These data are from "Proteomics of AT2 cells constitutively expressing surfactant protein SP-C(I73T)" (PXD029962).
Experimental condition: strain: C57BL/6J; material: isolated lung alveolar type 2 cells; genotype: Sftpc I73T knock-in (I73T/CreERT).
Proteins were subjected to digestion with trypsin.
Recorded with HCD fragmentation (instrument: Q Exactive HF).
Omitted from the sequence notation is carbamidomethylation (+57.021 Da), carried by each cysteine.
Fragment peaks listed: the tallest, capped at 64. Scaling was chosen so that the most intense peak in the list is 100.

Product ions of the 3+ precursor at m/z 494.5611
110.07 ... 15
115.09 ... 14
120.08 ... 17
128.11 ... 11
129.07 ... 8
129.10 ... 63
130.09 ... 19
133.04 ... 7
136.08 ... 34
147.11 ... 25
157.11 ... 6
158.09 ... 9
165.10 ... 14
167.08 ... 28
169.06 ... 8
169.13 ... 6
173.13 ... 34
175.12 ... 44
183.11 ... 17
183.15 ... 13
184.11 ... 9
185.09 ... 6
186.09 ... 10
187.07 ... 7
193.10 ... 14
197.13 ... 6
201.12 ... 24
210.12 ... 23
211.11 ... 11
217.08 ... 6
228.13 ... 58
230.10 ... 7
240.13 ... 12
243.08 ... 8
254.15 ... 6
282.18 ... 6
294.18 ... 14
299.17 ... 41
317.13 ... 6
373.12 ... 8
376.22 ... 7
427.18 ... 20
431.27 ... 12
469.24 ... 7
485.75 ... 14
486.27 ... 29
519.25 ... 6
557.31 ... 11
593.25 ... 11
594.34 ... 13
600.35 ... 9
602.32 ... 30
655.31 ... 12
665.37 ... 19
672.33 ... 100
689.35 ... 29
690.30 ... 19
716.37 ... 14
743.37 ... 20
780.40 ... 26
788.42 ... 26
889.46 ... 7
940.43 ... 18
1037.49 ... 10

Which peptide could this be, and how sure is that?
QMGQPCDAYQKR
Posterior probability: 0.99

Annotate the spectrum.
133.04 is imm. C(cam), 136.08 is imm. Y, 157.11 is y1-H2O, 158.09 is y1-NH3, 175.12 is y1, 243.08 is b2-NH3, 317.13 is b3, 427.18 is b4-H2O, 431.27 is y3, 519.25 is y8²⁺, 594.34 is y4, 665.37 is y5, 780.40 is y6, 940.43 is y7, 1037.49 is y8